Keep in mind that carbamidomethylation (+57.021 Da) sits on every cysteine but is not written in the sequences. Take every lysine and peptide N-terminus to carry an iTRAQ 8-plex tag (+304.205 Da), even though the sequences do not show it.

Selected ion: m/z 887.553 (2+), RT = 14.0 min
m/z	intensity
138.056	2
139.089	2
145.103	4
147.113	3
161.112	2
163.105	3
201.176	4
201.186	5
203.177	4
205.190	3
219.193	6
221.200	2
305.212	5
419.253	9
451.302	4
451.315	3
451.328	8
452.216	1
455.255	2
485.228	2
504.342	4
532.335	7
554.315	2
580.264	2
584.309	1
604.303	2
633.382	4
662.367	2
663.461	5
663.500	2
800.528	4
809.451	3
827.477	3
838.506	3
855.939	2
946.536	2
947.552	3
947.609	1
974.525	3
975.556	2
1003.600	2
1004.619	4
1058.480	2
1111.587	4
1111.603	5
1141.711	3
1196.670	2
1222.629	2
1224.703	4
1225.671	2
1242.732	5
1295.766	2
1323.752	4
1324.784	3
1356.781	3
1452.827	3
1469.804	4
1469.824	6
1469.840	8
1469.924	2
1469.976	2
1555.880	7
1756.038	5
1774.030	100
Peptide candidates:
  NITHGFHLVK [secure, 99%]
Mods: only the fixed ones
Elemental formula: C68[13C]14H132N22[15N]2O19
Explained intensity: 25%
Order taken from the database: none
Annotated peaks: 305.212 is tag ion; 419.253 is b(1); 451.315 is y(1); 504.342 is a(2); 532.335 is b(2); 633.382 is b(3); 662.367 is b(9)^2; 663.461 is y(3); 800.528 is y(4); 809.451 is b(5)-18; 827.477 is b(5); 946.536 is a(6); 947.609 is y(5); 974.525 is b(6); 1004.619 is y(6); 1111.587 is b(7); 1196.670 is a(8); 1224.703 is b(8); 1225.671 is y(8)-17; 1242.732 is y(8); 1323.752 is b(9)

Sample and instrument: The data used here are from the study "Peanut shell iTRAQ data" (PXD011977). organism=Arachis hypogaea. Conditions of this sample: run type: fraction series; material: shell; extract: high-pH reversed-phase peptide fraction; itraq channels: mixed treatment conditions. The protease here was trypsin. Instrument for these spectra: TripleTOF 5600.